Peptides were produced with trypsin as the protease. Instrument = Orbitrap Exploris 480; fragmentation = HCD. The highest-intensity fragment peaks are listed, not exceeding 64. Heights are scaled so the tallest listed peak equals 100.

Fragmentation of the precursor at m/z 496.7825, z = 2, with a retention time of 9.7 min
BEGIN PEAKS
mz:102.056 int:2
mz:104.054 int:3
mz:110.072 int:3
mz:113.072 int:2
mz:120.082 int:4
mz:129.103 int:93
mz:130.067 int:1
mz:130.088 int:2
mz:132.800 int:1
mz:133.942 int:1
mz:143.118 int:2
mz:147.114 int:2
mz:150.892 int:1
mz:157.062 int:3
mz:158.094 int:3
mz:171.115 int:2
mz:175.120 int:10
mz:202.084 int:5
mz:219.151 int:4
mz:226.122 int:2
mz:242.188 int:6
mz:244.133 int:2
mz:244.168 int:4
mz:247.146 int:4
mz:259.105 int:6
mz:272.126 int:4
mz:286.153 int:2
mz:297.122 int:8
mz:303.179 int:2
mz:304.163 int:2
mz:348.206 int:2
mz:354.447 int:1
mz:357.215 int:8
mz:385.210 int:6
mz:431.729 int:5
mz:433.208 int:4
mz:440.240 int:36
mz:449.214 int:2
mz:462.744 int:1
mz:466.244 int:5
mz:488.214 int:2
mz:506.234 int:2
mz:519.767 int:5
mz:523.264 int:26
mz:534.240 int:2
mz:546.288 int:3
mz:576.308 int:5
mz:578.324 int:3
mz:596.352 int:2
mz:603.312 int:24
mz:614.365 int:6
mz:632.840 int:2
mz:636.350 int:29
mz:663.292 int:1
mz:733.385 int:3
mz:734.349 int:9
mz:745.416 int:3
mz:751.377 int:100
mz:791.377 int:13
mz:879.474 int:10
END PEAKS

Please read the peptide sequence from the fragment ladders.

The precursor m/z of 496.7825 at charge 2+ translates to a neutral mass of 991.550 Da.

y ladder (C-terminus first), start = water + proton (19.018):
y1 175.120: +156.102 = R
y? 303.179: +128.059 = tentatively Q, or A + G, order unknown
y? 466.244: +163.065 = Y
y? 523.264: +57.020 = G
y? 636.350: +113.086 = L/I
y? 751.377: +115.027 = D
y? 879.474: +128.097 = K
What remains between the final y ion and the whole peptide (MH+)? 113.08 = L/I

b fragments, read from the N-terminus, starting with one proton (1.007):
b2 242.188: +241.181 = tentatively K + L/I, order unknown
b3 357.215: +115.027 = D

From these steps alone: LKDLGY(128.059 Da)R. Mass does not tell L from I, so L stands for either.

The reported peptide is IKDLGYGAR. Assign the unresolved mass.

128.059: GA, 128.059 by calculation
Calculated mass 991.545 Da; observed 991.550 Da.

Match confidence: near certain, 99%
What each peak is: LG-CO internal = 143.118 | y1-NH3 = 158.094 | LG internal = 171.115 | y1 = 175.120 | b2 = 242.188 | y3-NH3 = 286.153 | y3 = 303.179 | b3 = 357.215 | y8-NH3²⁺ = 431.729 | y8²⁺ = 440.240 | y4-NH3 = 449.214 | y4 = 466.244 | y5-NH3 = 506.234 | y5 = 523.264 | y6 = 636.350 | y7-NH3 = 734.349 | y7 = 751.377 | y8 = 879.474
Likely also present: SNGMGIEER (2+, m/z 496.73): b2 = 202.084 | b3 = 259.105 | y2 = 304.163 | y3 = 433.208 | y4 = 546.288 | y5 = 603.312 | y7 = 791.377